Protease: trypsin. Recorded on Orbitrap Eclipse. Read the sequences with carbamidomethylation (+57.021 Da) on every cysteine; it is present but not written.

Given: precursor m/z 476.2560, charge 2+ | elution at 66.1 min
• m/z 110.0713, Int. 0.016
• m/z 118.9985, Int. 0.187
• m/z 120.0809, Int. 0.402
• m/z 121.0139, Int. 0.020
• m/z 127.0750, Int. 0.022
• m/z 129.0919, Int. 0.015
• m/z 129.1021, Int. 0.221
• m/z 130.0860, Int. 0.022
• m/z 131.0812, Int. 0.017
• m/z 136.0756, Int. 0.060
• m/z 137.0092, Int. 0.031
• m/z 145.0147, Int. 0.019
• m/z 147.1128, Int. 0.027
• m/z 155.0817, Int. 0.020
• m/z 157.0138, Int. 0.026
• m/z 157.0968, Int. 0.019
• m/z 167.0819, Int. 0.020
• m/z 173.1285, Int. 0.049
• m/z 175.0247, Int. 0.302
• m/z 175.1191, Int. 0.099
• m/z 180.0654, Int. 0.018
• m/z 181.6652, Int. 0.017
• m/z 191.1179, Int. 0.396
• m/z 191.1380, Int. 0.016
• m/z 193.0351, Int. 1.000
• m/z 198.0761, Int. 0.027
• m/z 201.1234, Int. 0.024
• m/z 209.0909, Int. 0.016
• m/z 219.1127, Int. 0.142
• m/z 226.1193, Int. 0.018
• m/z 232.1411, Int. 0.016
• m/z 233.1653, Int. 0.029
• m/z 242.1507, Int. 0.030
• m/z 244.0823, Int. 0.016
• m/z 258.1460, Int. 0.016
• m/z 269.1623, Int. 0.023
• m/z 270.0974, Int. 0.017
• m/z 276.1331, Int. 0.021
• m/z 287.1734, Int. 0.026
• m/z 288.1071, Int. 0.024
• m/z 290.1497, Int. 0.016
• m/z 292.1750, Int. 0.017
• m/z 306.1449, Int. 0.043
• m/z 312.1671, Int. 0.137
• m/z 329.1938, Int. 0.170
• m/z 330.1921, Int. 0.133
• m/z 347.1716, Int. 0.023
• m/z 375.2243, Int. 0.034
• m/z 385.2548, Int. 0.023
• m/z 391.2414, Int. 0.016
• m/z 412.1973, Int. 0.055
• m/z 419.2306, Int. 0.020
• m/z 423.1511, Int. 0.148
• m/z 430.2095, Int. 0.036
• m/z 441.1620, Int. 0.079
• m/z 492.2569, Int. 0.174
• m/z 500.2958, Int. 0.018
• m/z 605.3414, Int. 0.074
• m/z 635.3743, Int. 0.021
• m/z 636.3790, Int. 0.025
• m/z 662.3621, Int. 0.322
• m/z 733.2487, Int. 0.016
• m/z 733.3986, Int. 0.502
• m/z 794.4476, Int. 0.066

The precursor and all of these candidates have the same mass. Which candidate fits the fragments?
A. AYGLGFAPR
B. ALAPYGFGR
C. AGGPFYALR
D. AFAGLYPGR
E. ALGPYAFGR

AFAGLYPGR, choice D. The b and y ions that match come to 1 for A, 2 for B, 2 for C, 10 for D and 3 for E.

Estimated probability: 99%
Ions assigned: 120.0809: imm(F), 136.0756: imm(Y), 155.0817: PG internal, 175.1191: y1, 191.1179: a2, 219.1127: b2, 232.1411: y2, 242.1507: AGL internal, 276.1331: FAG internal, 290.1497: b3, 312.1671: y3-17, 329.1938: y3, 347.1716: b4, 492.2569: y4, 605.3414: y5, 662.3621: y6, 733.3986: y7